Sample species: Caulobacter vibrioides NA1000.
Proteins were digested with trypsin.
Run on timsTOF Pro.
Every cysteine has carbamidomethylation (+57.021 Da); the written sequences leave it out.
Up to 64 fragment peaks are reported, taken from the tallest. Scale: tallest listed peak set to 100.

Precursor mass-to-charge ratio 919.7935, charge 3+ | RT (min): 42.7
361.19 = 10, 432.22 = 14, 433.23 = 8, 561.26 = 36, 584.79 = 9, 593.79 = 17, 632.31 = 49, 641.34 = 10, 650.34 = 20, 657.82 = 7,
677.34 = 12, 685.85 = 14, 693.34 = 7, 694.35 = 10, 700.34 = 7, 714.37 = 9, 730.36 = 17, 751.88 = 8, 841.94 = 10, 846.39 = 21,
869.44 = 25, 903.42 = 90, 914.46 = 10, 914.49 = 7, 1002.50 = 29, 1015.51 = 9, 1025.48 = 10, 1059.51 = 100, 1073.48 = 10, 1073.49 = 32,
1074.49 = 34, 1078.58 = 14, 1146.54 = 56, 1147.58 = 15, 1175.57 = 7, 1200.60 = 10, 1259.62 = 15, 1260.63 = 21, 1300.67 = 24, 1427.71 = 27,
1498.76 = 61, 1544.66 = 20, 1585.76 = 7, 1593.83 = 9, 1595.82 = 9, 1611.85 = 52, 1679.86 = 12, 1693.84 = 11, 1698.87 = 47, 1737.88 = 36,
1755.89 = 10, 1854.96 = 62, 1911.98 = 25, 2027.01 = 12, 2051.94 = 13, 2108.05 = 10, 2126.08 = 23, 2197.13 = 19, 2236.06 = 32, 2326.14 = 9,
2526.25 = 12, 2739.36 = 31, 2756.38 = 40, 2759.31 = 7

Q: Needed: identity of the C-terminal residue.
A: R, that is, arginine.

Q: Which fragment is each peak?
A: y3 361.19 | y4 432.22 | y5 561.26 | b11-H2O^2 584.79 | b11^2 593.79 | y6 632.31 | b12-H2O^2 641.34 | b12^2 650.34 | b13-NH3^2 677.34 | b13^2 685.85 | y15^2 694.35 | b14^2 714.37 | y8 846.39 | b18-H2O^2 869.44 | y9 903.42 | y10 1002.50 | y11 1059.51 | b10 1073.48 | y12 1146.54 | y13 1259.62 | y13 13C 1260.63 | b14 1427.71 | b15 1498.76 | b16-H2O 1593.83 | b16 1611.85 | b17 1698.87 | b18-H2O 1737.88 | b18 1755.89 | b19 1854.96 | b20 1911.98 | b21 2027.01 | b22-H2O 2108.05 | b22 2126.08 | b23 2197.13 | b24 2326.14 | b26 2526.25

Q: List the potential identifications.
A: QTRPTDASTDLLAGALSGVGDVAEAEGR
Est. probability: 0.99